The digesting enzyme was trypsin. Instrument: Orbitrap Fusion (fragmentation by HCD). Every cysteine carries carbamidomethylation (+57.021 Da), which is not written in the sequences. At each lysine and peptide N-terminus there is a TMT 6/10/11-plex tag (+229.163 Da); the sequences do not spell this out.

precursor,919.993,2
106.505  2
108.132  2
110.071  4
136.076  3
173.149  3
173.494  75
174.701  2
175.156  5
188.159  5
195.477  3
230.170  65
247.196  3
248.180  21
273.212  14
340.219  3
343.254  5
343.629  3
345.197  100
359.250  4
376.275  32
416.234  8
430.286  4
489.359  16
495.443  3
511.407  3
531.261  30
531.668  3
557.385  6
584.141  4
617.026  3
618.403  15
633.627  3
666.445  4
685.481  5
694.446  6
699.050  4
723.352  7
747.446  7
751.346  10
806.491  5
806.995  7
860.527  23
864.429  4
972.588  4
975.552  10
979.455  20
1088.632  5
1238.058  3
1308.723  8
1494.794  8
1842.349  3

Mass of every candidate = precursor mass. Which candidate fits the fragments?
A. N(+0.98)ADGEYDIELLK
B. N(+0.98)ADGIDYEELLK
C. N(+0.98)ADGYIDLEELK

The peptide is N(+0.98)ADGYIDLEELK (C).

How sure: near certain
What each peak is:
mz,ion
136.076,immonium Y
230.170,tag ion
345.197,b1
359.250,y1-NH3
376.275,y1
416.234,b2
489.359,y2
531.261,b3
618.403,y3
723.352,a5
747.446,y4
751.346,b5
860.527,y5
864.429,b6
975.552,y6
979.455,b7
1088.632,y7
1308.723,y9
1494.794,y11